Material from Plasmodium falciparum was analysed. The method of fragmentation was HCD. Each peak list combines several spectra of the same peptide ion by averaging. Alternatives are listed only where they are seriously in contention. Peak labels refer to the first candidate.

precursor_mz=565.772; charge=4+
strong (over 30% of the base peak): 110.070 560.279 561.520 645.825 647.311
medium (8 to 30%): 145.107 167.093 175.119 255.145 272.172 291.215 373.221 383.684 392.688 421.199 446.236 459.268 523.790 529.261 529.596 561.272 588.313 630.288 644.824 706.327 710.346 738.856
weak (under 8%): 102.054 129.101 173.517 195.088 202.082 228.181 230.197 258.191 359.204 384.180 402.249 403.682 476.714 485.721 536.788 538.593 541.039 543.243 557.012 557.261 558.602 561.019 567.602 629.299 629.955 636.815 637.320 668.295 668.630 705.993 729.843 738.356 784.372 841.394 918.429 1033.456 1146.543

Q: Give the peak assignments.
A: 175.119: y1 +R; 272.172: y2 +P; 359.204: y3 +S; 446.236: y4 +S; 560.279: y5 +N; 647.311: y6 +S; 784.372: y7 +H; 392.688: y7++; 841.394: y8 +G; 421.199: y8++; 485.721: y9++ +E; 629.955: y16+++; 668.295: y17+++ +D; 258.191: b1 +(itraq4)-I; 373.221: b2 +D; 402.249: b5++ +ASK(itraq4); 459.268: b6++ +N; 523.790: b7++ +E; 588.313: b8++ +E; 645.825: b9++ +D; 710.346: b10++ +E; 738.856: b11++ +G; 538.593: b12+++ +H; 567.602: b13+++ +S; 255.145: y2-NH3; 629.299: y6-H2O; 630.288: y6-NH3; 383.684: y7-H2O++; 476.714: y9-H2O++; 636.815: b9-H2O++; 230.197: a1; 561.272: prec-H2O++++; 561.520: prec-NH3++++; 167.093: internal GH-CO; 195.088: internal GH; 202.082: internal SN; 102.054: immonium E; 110.070: immonium H; 145.107: cleaved tag; 384.180: y7-H2O++ 13C; 637.320: b9-H2O++ 13C; 668.630: y17+++ 13C

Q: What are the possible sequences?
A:
1. (itraq4)-IDASK(itraq4)NEEDEGHSNSSPR	99%

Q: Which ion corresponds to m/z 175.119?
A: Ion: y1. m/z: 175.119. Corresponds to the last residue (R), charge 1+.